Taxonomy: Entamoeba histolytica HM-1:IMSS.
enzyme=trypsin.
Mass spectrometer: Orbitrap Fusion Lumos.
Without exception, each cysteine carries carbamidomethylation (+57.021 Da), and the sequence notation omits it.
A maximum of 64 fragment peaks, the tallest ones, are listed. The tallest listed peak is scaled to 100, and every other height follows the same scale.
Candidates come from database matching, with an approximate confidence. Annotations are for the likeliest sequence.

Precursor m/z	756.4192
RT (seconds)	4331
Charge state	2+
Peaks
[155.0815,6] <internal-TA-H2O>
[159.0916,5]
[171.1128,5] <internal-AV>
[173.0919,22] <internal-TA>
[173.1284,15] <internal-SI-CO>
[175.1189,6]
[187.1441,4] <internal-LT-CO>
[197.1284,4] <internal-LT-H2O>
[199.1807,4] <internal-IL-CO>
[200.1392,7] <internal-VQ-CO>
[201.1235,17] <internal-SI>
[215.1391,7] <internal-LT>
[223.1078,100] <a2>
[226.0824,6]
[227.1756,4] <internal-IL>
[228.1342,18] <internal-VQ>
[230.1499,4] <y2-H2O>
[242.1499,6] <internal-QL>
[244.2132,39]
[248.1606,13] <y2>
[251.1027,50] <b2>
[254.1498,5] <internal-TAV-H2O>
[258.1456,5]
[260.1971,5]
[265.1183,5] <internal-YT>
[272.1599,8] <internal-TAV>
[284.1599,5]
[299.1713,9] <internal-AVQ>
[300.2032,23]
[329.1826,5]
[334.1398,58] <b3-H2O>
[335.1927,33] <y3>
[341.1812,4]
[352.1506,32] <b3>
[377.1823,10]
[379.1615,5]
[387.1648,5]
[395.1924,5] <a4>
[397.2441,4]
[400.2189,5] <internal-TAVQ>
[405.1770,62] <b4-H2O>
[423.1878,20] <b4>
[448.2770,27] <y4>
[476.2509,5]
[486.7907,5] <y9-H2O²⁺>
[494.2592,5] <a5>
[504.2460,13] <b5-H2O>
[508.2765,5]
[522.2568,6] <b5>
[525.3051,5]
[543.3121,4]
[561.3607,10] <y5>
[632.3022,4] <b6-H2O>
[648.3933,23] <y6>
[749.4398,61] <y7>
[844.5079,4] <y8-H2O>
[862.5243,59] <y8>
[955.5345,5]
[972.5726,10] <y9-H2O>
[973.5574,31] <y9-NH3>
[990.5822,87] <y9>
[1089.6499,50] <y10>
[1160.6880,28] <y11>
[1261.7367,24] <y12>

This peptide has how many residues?
Peptide length = 14 residues.

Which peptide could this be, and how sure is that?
{"SYTAVQLTSILSTK": "99%"}

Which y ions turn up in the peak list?
y2, y3, y4, y5, y6, y7, y8, y9, y10, y11 and y12.